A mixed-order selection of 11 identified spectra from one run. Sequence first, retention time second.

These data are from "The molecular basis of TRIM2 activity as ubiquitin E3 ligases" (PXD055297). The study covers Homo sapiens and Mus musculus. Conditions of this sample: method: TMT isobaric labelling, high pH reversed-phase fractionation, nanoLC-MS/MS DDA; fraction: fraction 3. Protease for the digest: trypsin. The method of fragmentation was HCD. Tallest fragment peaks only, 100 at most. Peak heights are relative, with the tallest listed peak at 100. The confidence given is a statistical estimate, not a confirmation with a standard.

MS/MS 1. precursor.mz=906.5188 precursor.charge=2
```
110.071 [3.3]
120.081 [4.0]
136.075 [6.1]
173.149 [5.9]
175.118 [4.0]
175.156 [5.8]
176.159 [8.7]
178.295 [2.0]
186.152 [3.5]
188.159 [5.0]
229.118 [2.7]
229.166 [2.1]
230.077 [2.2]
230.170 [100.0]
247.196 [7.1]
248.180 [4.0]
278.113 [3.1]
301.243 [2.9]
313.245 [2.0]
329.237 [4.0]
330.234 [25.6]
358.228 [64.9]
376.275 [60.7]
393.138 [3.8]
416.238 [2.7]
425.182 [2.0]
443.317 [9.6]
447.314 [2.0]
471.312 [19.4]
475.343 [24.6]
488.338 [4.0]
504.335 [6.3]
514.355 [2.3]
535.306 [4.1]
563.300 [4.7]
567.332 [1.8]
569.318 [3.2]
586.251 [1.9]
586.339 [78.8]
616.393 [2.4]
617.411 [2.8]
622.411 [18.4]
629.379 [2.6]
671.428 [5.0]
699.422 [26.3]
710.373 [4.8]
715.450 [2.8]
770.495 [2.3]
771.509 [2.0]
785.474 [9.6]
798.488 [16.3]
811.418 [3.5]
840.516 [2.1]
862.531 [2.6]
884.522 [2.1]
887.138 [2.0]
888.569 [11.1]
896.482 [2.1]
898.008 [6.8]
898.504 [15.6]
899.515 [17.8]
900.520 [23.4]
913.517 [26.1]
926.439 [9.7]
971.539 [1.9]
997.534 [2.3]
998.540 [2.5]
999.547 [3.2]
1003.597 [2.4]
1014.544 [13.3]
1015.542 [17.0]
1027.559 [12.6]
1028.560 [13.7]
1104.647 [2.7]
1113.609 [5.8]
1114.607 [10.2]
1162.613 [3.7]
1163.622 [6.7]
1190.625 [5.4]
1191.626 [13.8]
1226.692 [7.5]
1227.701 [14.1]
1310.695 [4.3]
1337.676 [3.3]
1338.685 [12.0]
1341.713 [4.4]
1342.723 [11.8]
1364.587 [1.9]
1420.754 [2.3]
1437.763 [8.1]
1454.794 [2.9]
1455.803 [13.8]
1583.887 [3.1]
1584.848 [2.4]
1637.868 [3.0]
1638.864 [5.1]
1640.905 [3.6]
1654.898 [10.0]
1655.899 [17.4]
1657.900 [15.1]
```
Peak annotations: 376.275 y1 +K[+229.1629] | 475.343 y2 +V | 622.411 y3 +F | 785.474 y4 +Y | 899.515 y5 +N | 1014.544 y6 +D | 1113.609 y7 +V | 1226.692 y8 +L | 1341.713 y9 +D | 1454.794 y10 +I | 358.228 b1 +[+229.1629]-Q | 471.312 b2 +I | 586.339 b3 +D | 699.422 b4 +L | 798.488 b5 +V | 913.517 b6 +D | 1027.559 b7 +N | 1190.625 b8 +Y | 896.482 b6-NH3 | 330.234 a1 | 443.317 a2 | 671.428 a4 | 770.495 a5 | 898.008 parent-NH3²⁺ | 229.118 internal ID | 230.077 internal DN | 278.113 internal NY | 393.138 internal DNY | 425.182 internal NYF | 120.081 F immonium | 136.075 Y immonium | 230.170 intact tag | 1015.542 y6 iso1 | 1028.560 b7 iso1
Best match: [+229.1629]-QIDLVDNYFVK[+229.1629]
Est. probability: 0.99
Retention time: 84.2 min

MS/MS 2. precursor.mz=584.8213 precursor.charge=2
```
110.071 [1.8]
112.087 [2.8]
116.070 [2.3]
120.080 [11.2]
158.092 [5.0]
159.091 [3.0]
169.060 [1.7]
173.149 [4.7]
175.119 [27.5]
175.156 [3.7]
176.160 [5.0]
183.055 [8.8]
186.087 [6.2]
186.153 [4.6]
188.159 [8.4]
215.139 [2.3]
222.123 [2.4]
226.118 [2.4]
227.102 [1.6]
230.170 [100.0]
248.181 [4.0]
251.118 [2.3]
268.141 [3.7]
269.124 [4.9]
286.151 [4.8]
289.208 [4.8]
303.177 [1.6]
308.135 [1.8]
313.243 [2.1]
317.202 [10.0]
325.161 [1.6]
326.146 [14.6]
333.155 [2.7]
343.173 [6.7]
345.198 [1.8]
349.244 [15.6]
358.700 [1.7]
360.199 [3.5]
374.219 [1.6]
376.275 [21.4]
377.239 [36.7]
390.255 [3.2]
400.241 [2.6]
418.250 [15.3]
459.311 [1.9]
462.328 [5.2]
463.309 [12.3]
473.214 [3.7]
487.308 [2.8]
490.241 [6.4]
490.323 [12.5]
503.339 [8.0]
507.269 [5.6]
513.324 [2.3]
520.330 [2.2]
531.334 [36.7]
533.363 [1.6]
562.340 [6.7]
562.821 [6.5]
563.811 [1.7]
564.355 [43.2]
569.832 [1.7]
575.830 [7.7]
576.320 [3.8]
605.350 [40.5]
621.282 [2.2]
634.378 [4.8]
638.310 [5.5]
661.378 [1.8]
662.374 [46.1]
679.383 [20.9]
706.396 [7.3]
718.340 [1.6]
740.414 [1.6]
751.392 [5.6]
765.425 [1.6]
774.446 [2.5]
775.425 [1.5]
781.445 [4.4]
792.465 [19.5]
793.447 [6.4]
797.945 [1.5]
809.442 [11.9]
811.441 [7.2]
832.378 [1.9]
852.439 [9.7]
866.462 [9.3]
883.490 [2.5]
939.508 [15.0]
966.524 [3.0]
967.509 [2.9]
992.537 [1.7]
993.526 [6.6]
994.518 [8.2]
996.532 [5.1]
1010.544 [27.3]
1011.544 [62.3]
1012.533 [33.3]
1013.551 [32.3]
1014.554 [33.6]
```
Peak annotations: 175.119 y1 +R | 303.177 y2 +Q | 360.199 y3 +G | 507.269 y4 +F | 638.310 y5 +M | 751.392 y6 +L | 852.439 y7 +T | 317.202 b1 +[+229.1629]-S | 418.250 b2 +T | 531.334 b3 +L | 662.374 b4 +M | 809.442 b5 +F | 866.462 b6 +G | 994.518 b7 +Q | 158.092 y1-NH3 | 286.151 y2-NH3 | 343.173 y3-NH3 | 490.241 y4-NH3 | 621.282 y5-NH3 | 400.241 b2-H2O | 513.324 b3-H2O | 289.208 a1 | 390.255 a2 | 503.339 a3 | 634.378 a4 | 781.445 a5 | 966.524 a7 | 333.155 internal FGQ | 112.087 R-NH3 immonium | 120.080 F immonium | 230.170 intact tag
Best match: [+229.1629]-STLMFGQR
Est. probability: 0.99
Retention time: 48.3 min

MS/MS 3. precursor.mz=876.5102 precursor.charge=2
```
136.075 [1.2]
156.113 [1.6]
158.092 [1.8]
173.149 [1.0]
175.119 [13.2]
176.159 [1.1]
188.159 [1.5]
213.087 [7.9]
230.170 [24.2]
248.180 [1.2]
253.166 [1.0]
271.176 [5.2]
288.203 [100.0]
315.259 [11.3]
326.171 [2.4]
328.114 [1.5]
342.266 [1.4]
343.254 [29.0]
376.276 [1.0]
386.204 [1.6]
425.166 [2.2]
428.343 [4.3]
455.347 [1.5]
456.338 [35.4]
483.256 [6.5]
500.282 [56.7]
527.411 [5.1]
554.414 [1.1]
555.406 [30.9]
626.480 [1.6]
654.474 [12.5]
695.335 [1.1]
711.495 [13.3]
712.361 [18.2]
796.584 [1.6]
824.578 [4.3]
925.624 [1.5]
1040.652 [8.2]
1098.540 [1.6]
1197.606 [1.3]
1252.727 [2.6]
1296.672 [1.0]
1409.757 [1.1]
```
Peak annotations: 175.119 y1 +R | 288.203 y2 +I | 500.282 y4 +PD | 712.361 y6 +PD | 1098.540 y10 | 1197.606 y11 +V | 1296.672 y12 +V | 1409.757 y13 +L | 343.254 b1 +[+229.1629]-L | 456.338 b2 +L | 555.406 b3 +V | 654.474 b4 +V | 711.495 b5 +G | 824.578 b6 +I | 925.624 b7 +T | 1040.652 b8 +D | 1252.727 b10 +PD | 158.092 y1-NH3 | 271.176 y2-NH3 | 386.204 y3-NH3 | 483.256 y4-NH3 | 695.335 y6-NH3 | 315.259 a1 | 428.343 a2 | 527.411 a3 | 626.480 a4 | 796.584 a6 | 213.087 internal DP | 326.171 internal PDI | 328.114 internal DPD | 425.166 internal DPDP | 230.170 intact tag
Best match: [+229.1629]-LLVVGITDPDPDIR
Est. probability: 0.99
Retention time: 85.0 min

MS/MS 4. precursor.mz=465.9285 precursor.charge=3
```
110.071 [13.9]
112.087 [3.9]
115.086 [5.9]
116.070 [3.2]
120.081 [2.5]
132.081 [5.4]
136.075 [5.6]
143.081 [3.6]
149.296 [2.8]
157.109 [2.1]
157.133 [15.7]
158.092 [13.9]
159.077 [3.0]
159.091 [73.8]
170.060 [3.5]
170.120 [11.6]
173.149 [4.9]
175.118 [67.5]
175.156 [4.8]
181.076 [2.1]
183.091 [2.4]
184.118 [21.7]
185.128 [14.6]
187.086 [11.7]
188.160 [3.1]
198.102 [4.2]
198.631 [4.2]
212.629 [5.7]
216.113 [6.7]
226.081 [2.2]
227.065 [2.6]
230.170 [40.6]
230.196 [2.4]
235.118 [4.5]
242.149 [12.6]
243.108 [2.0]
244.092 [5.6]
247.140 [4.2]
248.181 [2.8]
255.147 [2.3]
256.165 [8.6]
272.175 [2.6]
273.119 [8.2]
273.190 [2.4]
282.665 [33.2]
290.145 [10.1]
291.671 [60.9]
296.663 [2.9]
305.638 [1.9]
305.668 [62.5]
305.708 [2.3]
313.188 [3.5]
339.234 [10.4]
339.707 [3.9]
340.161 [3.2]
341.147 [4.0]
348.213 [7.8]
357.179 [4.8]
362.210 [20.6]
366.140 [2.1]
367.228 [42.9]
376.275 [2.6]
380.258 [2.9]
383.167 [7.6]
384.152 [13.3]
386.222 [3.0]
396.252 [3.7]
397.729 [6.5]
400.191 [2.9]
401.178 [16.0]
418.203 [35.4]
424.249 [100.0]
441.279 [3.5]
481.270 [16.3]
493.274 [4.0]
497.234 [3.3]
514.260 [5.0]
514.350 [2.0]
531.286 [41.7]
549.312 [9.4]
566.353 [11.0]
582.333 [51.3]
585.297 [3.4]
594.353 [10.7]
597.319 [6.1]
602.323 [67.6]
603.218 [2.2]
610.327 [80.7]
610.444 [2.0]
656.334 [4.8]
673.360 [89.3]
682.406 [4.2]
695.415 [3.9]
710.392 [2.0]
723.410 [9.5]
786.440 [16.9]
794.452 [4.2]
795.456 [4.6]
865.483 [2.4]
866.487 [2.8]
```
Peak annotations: 175.118 y1 +R | 290.145 y2 +D | 418.203 y3 +Q | 531.286 y4 +L | 602.323 y5 +A | 673.360 y6 +A | 786.440 y7 +L | 367.228 b1 +[+229.1629]-H | 184.118 b1²⁺ | 424.249 b2 +G | 212.629 b2²⁺ | 610.327 b3 +W | 305.668 b3²⁺ | 723.410 b4 +L | 362.210 b4²⁺ | 794.452 b5 +A | 397.729 b5²⁺ | 865.483 b6 +A | 157.109 y1-H2O | 158.092 y1-NH3 | 273.119 y2-NH3 | 400.191 y3-H2O | 401.178 y3-NH3 | 514.260 y4-NH3 | 585.297 y5-NH3 | 656.334 y6-NH3 | 296.663 b3-H2O²⁺ | 339.234 a1 | 396.252 a2 | 582.333 a3 | 695.415 a4 | 115.086 internal AA-CO | 143.081 internal AA | 157.133 internal LA-CO | 185.128 internal LA | 242.149 internal LQ | 244.092 internal QD | 256.165 internal LAA | 313.188 internal ALQ | 110.071 H immonium | 112.087 R-NH3 immonium | 159.091 W immonium | 230.170 intact tag
Best match: [+229.1629]-HGWLAALQDR
Est. probability: 0.99
Retention time: 56.6 min

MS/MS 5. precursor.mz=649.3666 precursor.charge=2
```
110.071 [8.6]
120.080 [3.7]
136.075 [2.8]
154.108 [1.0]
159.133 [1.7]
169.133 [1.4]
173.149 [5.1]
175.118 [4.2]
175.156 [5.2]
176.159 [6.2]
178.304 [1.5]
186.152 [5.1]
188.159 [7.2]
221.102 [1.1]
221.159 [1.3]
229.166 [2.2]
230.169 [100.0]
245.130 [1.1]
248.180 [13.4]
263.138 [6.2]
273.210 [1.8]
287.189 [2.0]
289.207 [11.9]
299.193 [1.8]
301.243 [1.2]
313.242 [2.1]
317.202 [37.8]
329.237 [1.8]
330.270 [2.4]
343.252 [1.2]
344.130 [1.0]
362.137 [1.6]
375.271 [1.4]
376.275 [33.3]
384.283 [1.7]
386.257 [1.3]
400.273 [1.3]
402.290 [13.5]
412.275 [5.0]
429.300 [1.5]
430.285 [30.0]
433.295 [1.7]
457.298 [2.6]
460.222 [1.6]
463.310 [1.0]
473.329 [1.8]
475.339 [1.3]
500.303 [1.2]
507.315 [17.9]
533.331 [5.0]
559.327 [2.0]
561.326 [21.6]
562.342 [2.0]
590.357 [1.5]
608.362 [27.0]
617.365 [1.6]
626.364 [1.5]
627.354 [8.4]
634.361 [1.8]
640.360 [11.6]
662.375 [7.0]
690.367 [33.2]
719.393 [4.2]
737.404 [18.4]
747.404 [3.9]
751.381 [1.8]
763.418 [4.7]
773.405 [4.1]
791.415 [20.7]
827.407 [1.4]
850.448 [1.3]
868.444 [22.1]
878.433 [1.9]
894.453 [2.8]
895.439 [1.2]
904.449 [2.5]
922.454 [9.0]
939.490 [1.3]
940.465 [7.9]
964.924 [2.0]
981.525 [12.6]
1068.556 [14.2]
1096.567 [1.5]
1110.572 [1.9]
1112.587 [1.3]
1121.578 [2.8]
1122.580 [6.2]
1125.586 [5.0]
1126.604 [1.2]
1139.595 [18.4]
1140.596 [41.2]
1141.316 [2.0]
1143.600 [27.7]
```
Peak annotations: 376.275 y1 +K[+229.1629] | 507.315 y2 +M | 608.362 y3 +T | 737.404 y4 +E | 868.444 y5 +M | 981.525 y6 +L | 317.202 b1 +[+229.1629]-S | 430.285 b2 +L | 561.326 b3 +M | 690.367 b4 +E | 791.415 b5 +T | 922.454 b6 +M | 590.357 y3-H2O | 719.393 y4-H2O | 412.275 b2-H2O | 773.405 b5-H2O | 904.449 b6-H2O | 289.207 a1 | 402.290 a2 | 533.331 a3 | 662.375 a4 | 763.418 a5 | 640.360 parent-H2O²⁺ | 245.130 internal LM | 362.137 internal MET | 230.169 intact tag
Best match: [+229.1629]-SLMETMK[+229.1629]
Est. probability: 0.99
Retention time: 53.7 min

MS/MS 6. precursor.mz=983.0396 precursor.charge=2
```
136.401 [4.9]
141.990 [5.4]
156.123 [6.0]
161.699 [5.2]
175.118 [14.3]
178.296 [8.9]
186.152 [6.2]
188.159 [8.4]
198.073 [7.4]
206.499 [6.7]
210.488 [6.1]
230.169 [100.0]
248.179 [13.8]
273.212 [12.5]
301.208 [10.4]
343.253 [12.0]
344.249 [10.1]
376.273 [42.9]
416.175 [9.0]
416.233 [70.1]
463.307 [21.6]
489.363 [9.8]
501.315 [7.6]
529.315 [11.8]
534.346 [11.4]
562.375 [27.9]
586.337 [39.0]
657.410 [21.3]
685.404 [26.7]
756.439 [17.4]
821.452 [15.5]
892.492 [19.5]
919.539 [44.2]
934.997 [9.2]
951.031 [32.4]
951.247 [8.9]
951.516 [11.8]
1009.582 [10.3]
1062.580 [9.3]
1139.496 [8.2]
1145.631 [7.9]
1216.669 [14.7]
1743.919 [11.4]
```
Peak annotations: 376.273 y1 +K[+229.1629] | 463.307 y2 +S | 562.375 y3 +V | 821.452 y6 +GSD | 892.492 y7 +A | 1062.580 y9 +GI | 301.208 b1 +[+229.1629]-A | 416.233 b2 +D | 529.315 b3 +I | 586.337 b4 +G | 685.404 b5 +V | 756.439 b6 +A | 1145.631 y10-CH4SO | 1216.669 y11-CH4SO | 1009.582 b9-CH4SO | 273.212 a1 | 501.315 a3 | 657.410 a5 | 951.031 parent-CH4SO²⁺ | 230.169 intact tag
Best match: [+229.1629]-ADIGVAM[+15.9949]GIAGSDVSK[+229.1629]
Est. probability: 0.99
Retention time: 57.1 min

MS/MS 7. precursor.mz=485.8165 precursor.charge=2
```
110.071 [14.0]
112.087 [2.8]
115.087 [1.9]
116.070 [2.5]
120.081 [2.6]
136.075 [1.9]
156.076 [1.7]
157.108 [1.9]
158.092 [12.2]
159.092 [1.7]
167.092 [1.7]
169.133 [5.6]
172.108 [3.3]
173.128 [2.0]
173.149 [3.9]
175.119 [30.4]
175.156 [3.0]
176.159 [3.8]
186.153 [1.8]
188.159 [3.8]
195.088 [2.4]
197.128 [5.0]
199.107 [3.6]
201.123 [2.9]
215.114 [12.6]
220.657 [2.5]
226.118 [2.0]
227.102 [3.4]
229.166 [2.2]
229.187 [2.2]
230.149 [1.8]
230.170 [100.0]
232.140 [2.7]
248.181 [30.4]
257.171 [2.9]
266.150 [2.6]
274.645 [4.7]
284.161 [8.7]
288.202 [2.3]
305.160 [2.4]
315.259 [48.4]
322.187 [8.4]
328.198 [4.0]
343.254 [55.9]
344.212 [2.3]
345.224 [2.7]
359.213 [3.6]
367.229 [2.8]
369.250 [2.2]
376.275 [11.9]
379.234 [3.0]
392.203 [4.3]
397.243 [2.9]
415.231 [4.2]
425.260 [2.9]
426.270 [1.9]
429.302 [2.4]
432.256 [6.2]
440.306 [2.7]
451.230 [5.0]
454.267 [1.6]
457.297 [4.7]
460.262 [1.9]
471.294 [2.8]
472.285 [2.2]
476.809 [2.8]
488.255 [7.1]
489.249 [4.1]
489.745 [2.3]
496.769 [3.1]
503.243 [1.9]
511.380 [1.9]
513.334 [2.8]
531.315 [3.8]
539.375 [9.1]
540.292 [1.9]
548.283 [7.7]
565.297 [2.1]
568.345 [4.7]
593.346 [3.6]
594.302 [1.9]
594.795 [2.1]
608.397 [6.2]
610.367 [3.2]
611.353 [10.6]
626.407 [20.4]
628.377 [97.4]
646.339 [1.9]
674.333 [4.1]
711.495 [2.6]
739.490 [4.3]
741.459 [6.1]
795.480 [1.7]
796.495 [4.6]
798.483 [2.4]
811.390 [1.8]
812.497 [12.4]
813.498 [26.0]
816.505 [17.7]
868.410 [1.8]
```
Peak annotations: 175.119 y1 +R | 232.140 y2 +G | 345.224 y3 +L | 432.256 y4 +S | 628.377 y6 +PV | 343.254 b1 +[+229.1629]-I | 440.306 b2 +P | 539.375 b3 +V | 626.407 b4 +S | 739.490 b5 +L | 157.108 y1-H2O | 158.092 y1-NH3 | 215.114 y2-NH3 | 328.198 y3-NH3 | 415.231 y4-NH3 | 610.367 y6-H2O | 611.353 y6-NH3 | 608.397 b4-H2O | 315.259 a1 | 511.380 a3 | 711.495 a5 | 476.809 parent-H2O²⁺ | 169.133 internal PV-CO | 173.128 internal SL-CO | 197.128 internal PV | 201.123 internal SL | 266.150 internal PVS-H2O | 284.161 internal PVS | 397.243 internal PVSL | 454.267 internal PVSLG | 112.087 R-NH3 immonium | 230.170 intact tag
Best match: [+229.1629]-IPVSLGR
Est. probability: 0.98
Retention time: 53.2 min

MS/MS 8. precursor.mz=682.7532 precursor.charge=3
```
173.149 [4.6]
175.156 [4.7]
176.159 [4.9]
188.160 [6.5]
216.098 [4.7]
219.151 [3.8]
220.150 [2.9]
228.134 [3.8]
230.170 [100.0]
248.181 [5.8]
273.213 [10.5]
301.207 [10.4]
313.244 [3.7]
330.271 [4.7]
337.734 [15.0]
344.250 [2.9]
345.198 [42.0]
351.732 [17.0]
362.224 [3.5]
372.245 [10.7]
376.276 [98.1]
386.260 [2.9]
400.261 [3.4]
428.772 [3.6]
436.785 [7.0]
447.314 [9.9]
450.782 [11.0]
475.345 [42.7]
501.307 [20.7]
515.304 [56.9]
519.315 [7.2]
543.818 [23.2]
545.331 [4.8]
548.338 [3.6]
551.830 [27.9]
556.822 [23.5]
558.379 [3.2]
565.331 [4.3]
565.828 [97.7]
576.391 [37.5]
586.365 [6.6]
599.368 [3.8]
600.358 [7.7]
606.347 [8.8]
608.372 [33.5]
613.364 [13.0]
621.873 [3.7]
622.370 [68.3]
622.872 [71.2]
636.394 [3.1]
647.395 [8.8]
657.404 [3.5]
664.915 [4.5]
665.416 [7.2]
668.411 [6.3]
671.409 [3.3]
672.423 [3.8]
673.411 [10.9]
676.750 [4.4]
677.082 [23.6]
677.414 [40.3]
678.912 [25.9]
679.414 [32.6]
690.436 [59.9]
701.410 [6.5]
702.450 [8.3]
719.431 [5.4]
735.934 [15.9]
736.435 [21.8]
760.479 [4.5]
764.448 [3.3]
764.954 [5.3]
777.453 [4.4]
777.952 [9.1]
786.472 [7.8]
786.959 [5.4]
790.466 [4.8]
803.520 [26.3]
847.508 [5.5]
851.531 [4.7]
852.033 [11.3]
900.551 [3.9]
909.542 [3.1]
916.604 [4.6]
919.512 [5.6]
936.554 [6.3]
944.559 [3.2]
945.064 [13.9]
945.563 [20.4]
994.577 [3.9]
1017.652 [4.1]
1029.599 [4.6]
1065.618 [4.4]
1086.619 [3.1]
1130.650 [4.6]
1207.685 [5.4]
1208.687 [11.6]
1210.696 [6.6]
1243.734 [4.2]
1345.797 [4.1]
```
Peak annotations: 376.276 y1 +K[+229.1629] | 475.345 y2 +V | 576.391 y3 +T | 690.436 y4 +N | 803.520 y5 +L | 916.604 y6 +L | 1017.652 y7 +T | 851.531 y11²⁺ | 345.198 b1 +[+229.1629]-D | 702.450 b2 +K[+229.1629] | 351.732 b2²⁺ | 400.261 b3²⁺ +P | 900.551 b4 +T | 450.782 b4²⁺ | 1029.599 b5 +E | 515.304 b5²⁺ | 1130.650 b6 +T | 565.828 b6²⁺ | 1243.734 b7 +L | 622.370 b7²⁺ | 678.912 b8²⁺ +L | 735.934 b9²⁺ +N | 558.379 y3-H2O | 672.423 y4-H2O | 673.411 y4-NH3 | 556.822 b6-H2O²⁺ | 613.364 b7-H2O²⁺ | 777.453 b10-H2O²⁺ | 676.750 parent-H2O³⁺ | 677.082 parent-NH3³⁺ | 216.098 internal NT | 228.134 internal LN | 230.170 intact tag | 622.872 b7²⁺ iso1 | 677.414 parent-NH3³⁺ iso1 | 679.414 b8²⁺ iso1 | 736.435 b9²⁺ iso1
Best match: [+229.1629]-DK[+229.1629]PTETLLNTVK[+229.1629]
Est. probability: 0.99
Retention time: 58.8 min

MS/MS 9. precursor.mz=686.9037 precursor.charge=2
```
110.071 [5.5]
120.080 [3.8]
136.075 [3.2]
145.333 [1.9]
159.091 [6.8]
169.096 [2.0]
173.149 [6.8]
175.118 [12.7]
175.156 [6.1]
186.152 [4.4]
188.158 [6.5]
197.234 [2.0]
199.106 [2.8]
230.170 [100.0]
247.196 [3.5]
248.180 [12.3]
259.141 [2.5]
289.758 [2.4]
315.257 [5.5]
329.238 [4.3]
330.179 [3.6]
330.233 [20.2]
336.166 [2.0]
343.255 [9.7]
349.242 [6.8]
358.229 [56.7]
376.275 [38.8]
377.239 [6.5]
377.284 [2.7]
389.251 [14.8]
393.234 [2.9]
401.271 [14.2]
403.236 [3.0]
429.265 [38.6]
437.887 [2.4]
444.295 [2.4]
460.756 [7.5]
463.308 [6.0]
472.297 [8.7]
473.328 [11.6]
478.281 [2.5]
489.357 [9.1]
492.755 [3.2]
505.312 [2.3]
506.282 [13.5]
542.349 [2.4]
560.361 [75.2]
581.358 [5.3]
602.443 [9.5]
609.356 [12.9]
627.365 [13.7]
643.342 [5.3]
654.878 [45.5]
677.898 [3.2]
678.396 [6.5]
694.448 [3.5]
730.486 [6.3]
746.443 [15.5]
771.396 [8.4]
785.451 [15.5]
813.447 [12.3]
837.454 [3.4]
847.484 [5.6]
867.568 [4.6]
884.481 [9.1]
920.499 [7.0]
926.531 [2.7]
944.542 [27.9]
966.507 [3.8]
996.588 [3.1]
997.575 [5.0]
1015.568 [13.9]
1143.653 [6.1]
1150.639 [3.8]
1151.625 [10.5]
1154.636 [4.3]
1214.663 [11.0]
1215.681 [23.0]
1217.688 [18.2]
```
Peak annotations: 376.275 y1 +K[+229.1629] | 463.308 y2 +S | 560.361 y3 +P | 746.443 y4 +W | 847.484 y5 +T | 944.542 y6 +P | 1015.568 y7 +A | 358.229 b1 +[+229.1629]-Q | 429.265 b2 +A | 627.365 b4 +PT | 813.447 b5 +W | 542.349 y3-H2O | 926.531 y6-H2O | 997.575 y7-H2O | 609.356 b4-H2O | 330.233 a1 | 401.271 a2 | 785.451 a5 | 677.898 parent-H2O²⁺ | 678.396 parent-NH3²⁺ | 169.096 internal AP | 199.106 internal PT | 159.091 W immonium | 230.170 intact tag
Best match: [+229.1629]-QAPTWPSK[+229.1629]
Est. probability: 0.99
Retention time: 46.4 min

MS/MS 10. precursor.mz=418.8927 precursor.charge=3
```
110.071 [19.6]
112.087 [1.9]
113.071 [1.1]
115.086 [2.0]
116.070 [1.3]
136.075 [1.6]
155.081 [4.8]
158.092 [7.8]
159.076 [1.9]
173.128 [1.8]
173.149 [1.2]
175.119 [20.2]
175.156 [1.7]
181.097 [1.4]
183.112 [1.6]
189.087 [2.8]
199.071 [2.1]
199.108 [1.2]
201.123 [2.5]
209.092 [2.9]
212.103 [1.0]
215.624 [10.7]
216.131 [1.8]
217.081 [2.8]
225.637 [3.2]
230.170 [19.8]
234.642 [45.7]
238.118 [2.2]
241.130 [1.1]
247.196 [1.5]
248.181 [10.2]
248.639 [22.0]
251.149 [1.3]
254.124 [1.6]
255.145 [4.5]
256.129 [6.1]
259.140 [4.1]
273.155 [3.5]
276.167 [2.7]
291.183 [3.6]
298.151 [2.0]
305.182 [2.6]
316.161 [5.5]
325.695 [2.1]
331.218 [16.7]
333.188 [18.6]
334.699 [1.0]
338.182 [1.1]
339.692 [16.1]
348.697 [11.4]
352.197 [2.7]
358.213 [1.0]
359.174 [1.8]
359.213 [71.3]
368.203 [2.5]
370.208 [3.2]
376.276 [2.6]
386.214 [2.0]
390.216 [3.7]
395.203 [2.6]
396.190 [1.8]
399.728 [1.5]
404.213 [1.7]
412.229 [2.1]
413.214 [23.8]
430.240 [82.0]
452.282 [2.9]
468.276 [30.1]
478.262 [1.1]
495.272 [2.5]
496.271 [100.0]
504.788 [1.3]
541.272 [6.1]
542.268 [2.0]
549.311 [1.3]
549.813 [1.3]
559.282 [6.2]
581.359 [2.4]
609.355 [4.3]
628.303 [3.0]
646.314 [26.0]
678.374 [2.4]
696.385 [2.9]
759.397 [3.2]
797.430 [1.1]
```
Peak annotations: 175.119 y1 +R | 276.167 y2 +T | 333.188 y3 +G | 430.240 y4 +P | 215.624 y4²⁺ | 559.282 y5 +E | 646.314 y6 +S | 759.397 y7 +L | 359.213 b1 +[+229.1629]-E | 496.271 b2 +H | 248.639 b2²⁺ | 609.355 b3 +L | 305.182 b3²⁺ | 696.385 b4 +S | 348.697 b4²⁺ | 413.214 b5²⁺ +E | 158.092 y1-NH3 | 259.140 y2-NH3 | 316.161 y3-NH3 | 412.229 y4-H2O | 541.272 y5-H2O | 628.303 y6-H2O | 478.262 b2-H2O | 678.374 b4-H2O | 339.692 b4-H2O²⁺ | 404.213 b5-H2O²⁺ | 331.218 a1 | 468.276 a2 | 581.359 a3 | 155.081 internal PG | 159.076 internal GT | 173.128 internal LS-CO | 183.112 internal LS-H2O | 189.087 internal SE-CO | 199.071 internal SE-H2O | 201.123 internal LS | 217.081 internal SE | 238.118 internal PGT-H2O | 251.149 internal HL | 256.129 internal PGT | 338.182 internal HLS | 110.071 H immonium | 112.087 R-NH3 immonium | 230.170 intact tag
Best match: [+229.1629]-EHLSEPGTR
Est. probability: 0.99
Retention time: 18.6 min

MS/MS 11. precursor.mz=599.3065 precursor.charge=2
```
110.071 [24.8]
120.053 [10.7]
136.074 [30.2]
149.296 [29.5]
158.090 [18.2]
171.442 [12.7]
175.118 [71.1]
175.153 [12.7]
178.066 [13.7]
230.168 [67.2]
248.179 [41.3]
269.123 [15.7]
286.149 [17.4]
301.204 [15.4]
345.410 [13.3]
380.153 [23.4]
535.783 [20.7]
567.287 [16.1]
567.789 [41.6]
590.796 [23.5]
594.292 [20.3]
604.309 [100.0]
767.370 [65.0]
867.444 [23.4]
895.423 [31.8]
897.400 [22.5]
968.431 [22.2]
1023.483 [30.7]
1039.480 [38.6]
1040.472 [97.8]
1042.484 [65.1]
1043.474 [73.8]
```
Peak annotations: 175.118 y1 +R | 594.292 y4 +YQQ | 897.400 y7 +SSE | 301.204 b1 +[+229.1629]-A | 604.309 b4 +SSE | 767.370 b5 +Y | 895.423 b6 +Q | 1023.483 b7 +Q | 158.090 y1-NH3 | 286.149 y2-NH3 | 590.796 parent-NH3²⁺ | 136.074 Y immonium | 230.168 intact tag
Best match: [+229.1629]-ASSEYQQR
Est. probability: 0.95
Retention time: 16.4 min